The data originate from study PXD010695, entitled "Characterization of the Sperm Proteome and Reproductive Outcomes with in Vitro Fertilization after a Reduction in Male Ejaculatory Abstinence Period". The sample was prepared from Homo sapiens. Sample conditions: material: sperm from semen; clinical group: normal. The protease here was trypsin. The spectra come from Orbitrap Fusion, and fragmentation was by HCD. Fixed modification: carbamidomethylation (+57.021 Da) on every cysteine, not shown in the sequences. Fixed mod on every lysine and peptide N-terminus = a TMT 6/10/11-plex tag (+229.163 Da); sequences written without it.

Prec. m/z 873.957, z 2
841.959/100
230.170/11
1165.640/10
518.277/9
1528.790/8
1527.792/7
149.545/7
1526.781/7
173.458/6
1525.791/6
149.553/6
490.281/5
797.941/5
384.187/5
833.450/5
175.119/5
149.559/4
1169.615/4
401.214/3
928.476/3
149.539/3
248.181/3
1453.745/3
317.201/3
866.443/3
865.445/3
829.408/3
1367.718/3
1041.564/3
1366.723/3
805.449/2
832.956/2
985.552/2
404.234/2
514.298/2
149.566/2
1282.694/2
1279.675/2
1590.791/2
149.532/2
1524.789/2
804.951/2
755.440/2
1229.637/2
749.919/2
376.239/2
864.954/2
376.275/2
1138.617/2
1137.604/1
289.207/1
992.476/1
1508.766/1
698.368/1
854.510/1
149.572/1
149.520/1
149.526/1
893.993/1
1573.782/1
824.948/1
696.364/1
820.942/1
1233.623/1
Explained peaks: y1+ +R 175.119; y3+ +PE 401.214; y4+ +L 514.298; y6+ +LQ 755.440; y7+ +V 854.510; y8+ +M 985.552; y10+ +PM(ox) 1229.637; b1+ +S 317.201; b2+ +S 404.234; b3+ +N 518.277; b7+ 992.476; b9+ +LQ 1233.623; y3-NH3+ 384.187; y10-CH4SO+ 1165.640; y11-CH4SO+ 1279.675; b5-CH4SO+ 698.368; b6-CH4SO+ 829.408; b7-CH4SO+ 928.476; b8-CH4SO+ 1041.564; b9-CH4SO+ 1169.615; b10-CH4SO+ 1282.694; a1+ 289.207; a2+ 376.239; a3+ 490.281; p-CH4SO++ 841.959; p-H2O++ 864.954; p-NH3++ 865.445; whole tag 230.170
Suggested sequence: SSNPM(ox)MVLQLPER, probability 0.95
Molecular formula: C71[13C]4H128N19[15N]O23S2
Theoretical neutral mass: 1745.9007 Da
Matched intensity: 63%
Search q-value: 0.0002
Source protein: mRNA export factor RAE1 (RAE1, P78406)
Protein positions: 160-172
Order not fixed by the main ion series: P4-M5, L8-Q9, P11-E12